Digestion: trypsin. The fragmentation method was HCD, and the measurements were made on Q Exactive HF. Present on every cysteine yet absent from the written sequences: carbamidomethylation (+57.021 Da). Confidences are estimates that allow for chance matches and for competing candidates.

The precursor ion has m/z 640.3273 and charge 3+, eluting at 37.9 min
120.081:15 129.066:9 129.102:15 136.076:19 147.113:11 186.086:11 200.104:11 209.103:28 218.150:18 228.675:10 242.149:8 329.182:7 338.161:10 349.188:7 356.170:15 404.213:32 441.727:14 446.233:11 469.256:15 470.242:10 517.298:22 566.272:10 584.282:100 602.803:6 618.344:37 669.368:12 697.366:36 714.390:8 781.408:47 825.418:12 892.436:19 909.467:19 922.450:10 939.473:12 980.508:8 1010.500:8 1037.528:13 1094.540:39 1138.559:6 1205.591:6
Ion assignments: 147.113 is y1 | 218.150 is y2 | 404.213 is y4 | 517.298 is y5 | 618.344 is y6 | 781.408 is y7 | 909.467 is y8 | 980.508 is y9 | 1037.528 is y10 | 1094.540 is y11 | 209.103 is b2 | 356.170 is b3 | 469.256 is b4 | 584.282 is b5 | 697.366 is b6 | 349.188 is b6^2+ | 825.418 is b7 | 441.727 is b8^2+ | 939.473 is b9 | 470.242 is b9^2+ | 1010.500 is b10 | 1138.559 is b11 | 129.102 is y1-18 | 329.182 is y3-18 | 892.436 is y8-17 | 446.233 is y8-18^2+ | 602.803 is y12-18^2+ | 338.161 is b3-18 | 566.272 is b5-18 | 922.450 is b9-17 | 669.368 is a6 | 129.066 is internal-GA | 186.086 is internal-QG | 200.104 is internal-AQ | 242.149 is internal-IQ | 120.081 is imm. F | 136.076 is imm. Y
Best match: HAFLDIQGGAQYTLGEAK (50%); alternatively HAFLDLQGGAQYTLGEAK (50%)
The I/L forms fit the peaks equally well.
Measured neutral mass: 1917.960 Da